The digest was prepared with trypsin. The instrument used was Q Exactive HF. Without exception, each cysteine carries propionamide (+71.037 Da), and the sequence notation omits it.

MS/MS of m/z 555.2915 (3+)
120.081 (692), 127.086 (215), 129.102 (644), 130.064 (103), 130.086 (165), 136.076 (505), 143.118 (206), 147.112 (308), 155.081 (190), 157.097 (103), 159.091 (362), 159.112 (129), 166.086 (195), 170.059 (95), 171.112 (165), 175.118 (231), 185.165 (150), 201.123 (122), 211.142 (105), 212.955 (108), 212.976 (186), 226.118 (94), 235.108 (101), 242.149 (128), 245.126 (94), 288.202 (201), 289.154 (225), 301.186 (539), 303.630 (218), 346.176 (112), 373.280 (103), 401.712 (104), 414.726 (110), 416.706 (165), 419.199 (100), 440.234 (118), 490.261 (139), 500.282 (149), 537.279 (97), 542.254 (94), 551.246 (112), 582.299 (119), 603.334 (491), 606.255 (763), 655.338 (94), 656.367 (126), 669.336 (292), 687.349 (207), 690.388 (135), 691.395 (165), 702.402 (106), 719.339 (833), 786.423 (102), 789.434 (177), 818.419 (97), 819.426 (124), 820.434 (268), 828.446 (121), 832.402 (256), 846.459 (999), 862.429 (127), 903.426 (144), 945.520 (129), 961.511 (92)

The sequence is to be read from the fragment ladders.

Taking the precursor at m/z 555.2915 with its charge of 3+, we get a neutral mass of 1662.853 Da.

y series read C-terminus first; origin at water plus a proton (19.018):
y1 147.112: +128.094 = K
y3 373.280: +226.168 = a mass that would fit L/I + L/I
y5 603.334: +230.054 = a mass that would fit D + D
y6 702.402: +99.068 = V
y7 789.434: +87.032 = S
y8 846.459: +57.025 = G
y9 945.520: +99.061 = V
Last y ion to whole peptide (MH+): 718.34 = an unread stretch

b ladder as read from the N-terminus, with a proton (1.007) as the base:
b? 606.255: +605.248 = an unread stretch
b? 719.339: +113.084 = L/I

The steps fix <gap 605.248>LVGSV<gap 230.054><gap 226.168>K, where a mass stands for residues that they leave open. Leu and Ile weigh the same, so both are written L.

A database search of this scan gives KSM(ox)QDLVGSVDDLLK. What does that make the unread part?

KSM(ox)QD accounts for the 605.248 gap (calc. 605.248).
DD accounts for the 230.054 gap (calc. 230.054).
LL accounts for the 226.168 gap (calc. 226.168).
Its calculated mass is 1662.850 Da, and the precursor gives 1662.853.

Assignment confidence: very strong
Fragment matches:
129.102 y1-H2O
130.086 y1-NH3
147.112 y1
303.630 b5^2
373.280 y3
414.726 y8-H2O^2
542.254 b5-CH4SO
603.334 y5
606.255 b5
655.338 b6-CH4SO
702.402 y6
719.339 b6
789.434 y7
828.446 y8-H2O
846.459 y8
945.520 y9